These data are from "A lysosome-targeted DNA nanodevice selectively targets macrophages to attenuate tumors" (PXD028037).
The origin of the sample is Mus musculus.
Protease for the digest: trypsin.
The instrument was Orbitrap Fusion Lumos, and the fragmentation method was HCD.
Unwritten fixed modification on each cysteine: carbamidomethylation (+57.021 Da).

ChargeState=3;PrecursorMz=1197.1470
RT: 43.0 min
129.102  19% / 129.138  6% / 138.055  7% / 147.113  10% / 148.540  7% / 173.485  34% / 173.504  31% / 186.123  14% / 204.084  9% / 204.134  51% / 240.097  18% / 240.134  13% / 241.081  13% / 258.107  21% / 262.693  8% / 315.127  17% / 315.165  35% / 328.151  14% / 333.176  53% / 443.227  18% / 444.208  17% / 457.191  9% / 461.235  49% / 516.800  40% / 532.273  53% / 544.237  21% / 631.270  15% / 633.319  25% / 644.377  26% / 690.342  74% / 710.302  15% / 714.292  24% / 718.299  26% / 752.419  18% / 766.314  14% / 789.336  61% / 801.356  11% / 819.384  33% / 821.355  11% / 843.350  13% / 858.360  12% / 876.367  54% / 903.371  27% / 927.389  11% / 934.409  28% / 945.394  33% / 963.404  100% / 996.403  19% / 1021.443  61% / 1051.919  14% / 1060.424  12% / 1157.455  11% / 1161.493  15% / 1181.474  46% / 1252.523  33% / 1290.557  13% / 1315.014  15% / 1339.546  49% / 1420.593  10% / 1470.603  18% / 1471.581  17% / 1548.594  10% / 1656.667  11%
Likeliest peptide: KEGGGDSSASSPTEEEQEQGEMSACSDEGTAQEGK
Conf.: almost certain
Next best: none in contention
Modified residues: only the fixed ones
Error: -0.9 ppm
Bonds covered: 26 of 34
Protein match: MARCKS-related protein (Marcksl1, P28667)
Species: Mus musculus
Observed mass: 3588.419 Da
Fragment assignments: 129.102: y1-H2O | 147.113: y1 | 186.123: y2-H2O | 204.134: y2 | 240.097: internal EQ-H2O | 240.134: b2-H2O | 258.107: internal EQ | 315.127: internal EQG | 315.165: b3 | 328.151: internal PTE | 333.176: y3 | 443.227: y4-H2O | 444.208: y4-NH3 | 457.191: internal PTEE | 461.235: y4 | 532.273: y5 | 544.237: b6 | 631.270: b7 | 633.319: y6 | 690.342: y7 | 710.302: b15^2 | 714.292: internal PTEEEQ | 718.299: b8 | 766.314: b16-NH3^2 | 789.336: b9 | 819.384: y8 | 858.360: b10-H2O | 876.367: b10 | 903.371: b18^2 | 934.409: y9 | 945.394: b11-H2O | 963.404: b11 | 1021.443: y10 | 1051.919: b21-NH3^2 | 1060.424: b21^2 | 1161.493: b13 | 1181.474: y11 | 1252.523: y12 | 1290.557: b14 | 1339.546: y13 | 1470.603: y14 | 1471.581: y28-NH3^2 | 1656.667: y16